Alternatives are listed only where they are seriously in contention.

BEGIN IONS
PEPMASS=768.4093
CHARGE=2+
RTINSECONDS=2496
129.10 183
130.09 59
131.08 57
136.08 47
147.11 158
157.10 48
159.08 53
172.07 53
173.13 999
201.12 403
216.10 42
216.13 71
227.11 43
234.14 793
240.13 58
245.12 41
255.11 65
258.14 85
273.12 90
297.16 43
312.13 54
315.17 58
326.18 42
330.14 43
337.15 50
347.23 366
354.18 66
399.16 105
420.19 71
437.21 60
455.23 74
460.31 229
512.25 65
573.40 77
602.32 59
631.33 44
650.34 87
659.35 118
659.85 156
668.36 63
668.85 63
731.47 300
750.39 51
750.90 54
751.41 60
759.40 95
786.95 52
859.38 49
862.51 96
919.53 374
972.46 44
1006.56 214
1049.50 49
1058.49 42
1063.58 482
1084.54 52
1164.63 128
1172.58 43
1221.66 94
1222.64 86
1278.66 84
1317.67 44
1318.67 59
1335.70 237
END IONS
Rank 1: SLGGGTGSGMGTLLLSK
P(correct): 0.50
Close rivals: SLGGGTGSGMGTLLISK (0.50)
Measured neutral mass: 1534.804 Da
Assignments (first sequence): y1-H2O = 129.10; y1-NH3 = 130.09; internal GT-CO = 131.08; y1 = 147.11; internal GT = 159.08; internal GGG = 172.07; a2 = 173.13; b2 = 201.12; internal GGT = 216.10; y2-H2O = 216.13; y2 = 234.14; b3-H2O = 240.13; b3 = 258.14; internal GGGT = 273.12; b4-H2O = 297.16; b4 = 315.17; y3 = 347.23; b5-H2O = 354.18; b6-H2O = 455.23; y4 = 460.31; b7-H2O = 512.25; y5 = 573.40; y13-H2O++ = 602.32; y14-NH3++ = 631.33; y15-H2O++ = 659.35; y15-NH3++ = 659.85; y7 = 731.47; prec-H2O++ = 759.40; y8 = 862.51; y9 = 919.53; y10 = 1006.56; b13-H2O = 1058.49; y11 = 1063.58; y12 = 1164.63; y13 = 1221.66; y14 = 1278.66; y15-NH3 = 1318.67; y15 = 1335.70

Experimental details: The biological source of the sample is Homo sapiens. Acquired with HCD fragmentation.